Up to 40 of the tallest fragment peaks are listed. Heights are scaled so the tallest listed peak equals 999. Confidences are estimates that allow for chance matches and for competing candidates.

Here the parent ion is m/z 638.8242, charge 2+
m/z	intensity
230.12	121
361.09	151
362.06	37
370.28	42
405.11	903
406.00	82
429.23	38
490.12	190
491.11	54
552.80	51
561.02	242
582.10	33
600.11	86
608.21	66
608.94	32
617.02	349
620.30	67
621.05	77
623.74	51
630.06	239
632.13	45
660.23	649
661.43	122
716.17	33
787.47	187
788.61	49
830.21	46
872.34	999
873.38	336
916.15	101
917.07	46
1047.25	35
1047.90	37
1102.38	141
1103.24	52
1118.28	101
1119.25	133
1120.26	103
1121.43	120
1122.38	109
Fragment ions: b1 (361.09) | b1 iso1 (362.06) | y3 (405.11) | y3 iso1 (406.00) | b2 (490.12) | b2 iso1 (491.11) | b3 (561.02) | y5-NH3 (600.11) | y5 (617.02) | b4 (660.23) | b4 iso1 (661.43) | y6 (716.17) | y7 (787.47) | y7 iso1 (788.61) | b6 (872.34) | b6 iso1 (873.38) | y8 (916.15) | y8 iso1 (917.07) | b8 (1102.38) | b8 iso1 (1103.24)
What it could be:
1. (+229.16)-MEAVPDTER - 0.99
Modifications: a TMT 6/10/11-plex tag on the N-terminus; Precursor error: +0.5 ppm; Explained intensity: 76%; Backbone bonds with an ion: 6 of 8; Source protein: (E3-independent) E2 ubiquitin-conjugating enzyme UBE2O (Ube2o, Q6ZPJ3); Taxon: Mus musculus; Precursor neutral mass: 1275.634 Da

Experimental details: Organisms in this study: Homo sapiens and Mus musculus. Digest: trypsin. The technique used to fragment the peptides was CID. Fragments were measured at unit resolution, so match them within 0.5 m/z.